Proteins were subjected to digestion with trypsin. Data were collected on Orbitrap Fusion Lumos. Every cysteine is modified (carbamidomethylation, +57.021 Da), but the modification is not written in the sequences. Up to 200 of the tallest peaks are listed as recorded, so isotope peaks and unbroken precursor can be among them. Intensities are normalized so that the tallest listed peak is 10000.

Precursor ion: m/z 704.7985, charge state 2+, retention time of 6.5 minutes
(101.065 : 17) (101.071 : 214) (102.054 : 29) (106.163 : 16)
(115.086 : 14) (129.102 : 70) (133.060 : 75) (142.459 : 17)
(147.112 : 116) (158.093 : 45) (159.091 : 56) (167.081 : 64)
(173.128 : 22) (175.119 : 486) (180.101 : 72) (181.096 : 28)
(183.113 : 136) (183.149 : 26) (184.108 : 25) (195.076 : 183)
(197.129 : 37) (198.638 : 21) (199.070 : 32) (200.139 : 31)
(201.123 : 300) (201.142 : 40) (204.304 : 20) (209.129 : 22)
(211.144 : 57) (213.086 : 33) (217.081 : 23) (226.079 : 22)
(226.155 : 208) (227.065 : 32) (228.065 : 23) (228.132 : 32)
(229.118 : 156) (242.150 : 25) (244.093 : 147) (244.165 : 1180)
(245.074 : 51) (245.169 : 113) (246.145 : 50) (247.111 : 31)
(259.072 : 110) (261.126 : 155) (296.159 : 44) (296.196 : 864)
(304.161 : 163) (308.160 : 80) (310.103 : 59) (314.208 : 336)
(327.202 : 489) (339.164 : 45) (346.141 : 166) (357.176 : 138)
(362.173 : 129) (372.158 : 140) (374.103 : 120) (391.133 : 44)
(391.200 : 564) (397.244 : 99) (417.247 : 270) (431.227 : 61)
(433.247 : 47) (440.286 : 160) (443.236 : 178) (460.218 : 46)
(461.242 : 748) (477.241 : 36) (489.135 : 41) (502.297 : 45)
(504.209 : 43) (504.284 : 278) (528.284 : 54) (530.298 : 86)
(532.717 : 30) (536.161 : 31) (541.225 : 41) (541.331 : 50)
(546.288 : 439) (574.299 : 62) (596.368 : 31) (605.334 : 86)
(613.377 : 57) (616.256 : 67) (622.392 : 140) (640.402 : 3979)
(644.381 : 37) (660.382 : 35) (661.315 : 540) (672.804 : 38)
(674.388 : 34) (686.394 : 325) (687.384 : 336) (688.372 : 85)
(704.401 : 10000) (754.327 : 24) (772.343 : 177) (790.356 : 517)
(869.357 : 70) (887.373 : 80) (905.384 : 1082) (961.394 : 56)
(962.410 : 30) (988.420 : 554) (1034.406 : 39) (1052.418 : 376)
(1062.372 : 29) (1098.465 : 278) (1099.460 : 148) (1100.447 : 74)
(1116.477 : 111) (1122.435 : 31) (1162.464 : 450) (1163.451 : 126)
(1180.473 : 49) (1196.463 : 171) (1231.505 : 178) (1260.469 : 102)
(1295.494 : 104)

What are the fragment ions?
101.071 immonium Q, 102.054 immonium E, 158.093 y1-NH3, 175.119 y1, 201.123 a2, 229.118 b2, 304.161 y2, 339.164 b3-H2O, 357.176 b3, 417.247 y3, 504.209 b4, 546.288 y4, 661.315 y5, 772.343 y6-H2O, 790.356 y6, 887.373 y7-H2O, 905.384 y7, 988.420 y8-CH4SO, 1034.406 y8-H2O, 1052.418 y8, 1116.477 y9-CH4SO, 1162.464 y9-H2O, 1163.451 y9-NH3, 1180.473 y9, 1231.505 y10-CH4SO, 1295.494 y10

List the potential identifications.
  LDQM[Oxidation]DEDELER (confidence 0.99)

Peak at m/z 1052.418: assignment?
That peak, m/z 1052.418, is y8: the last 8 residues (MDEDELER), charge 1+.

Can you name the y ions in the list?
y1, y2, y3, y4, y5, y6, y7, y8, y9 and y10.

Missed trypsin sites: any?
None present.

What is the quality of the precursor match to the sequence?
That is an error of 0.0 ppm, since the calculated m/z is 704.7985.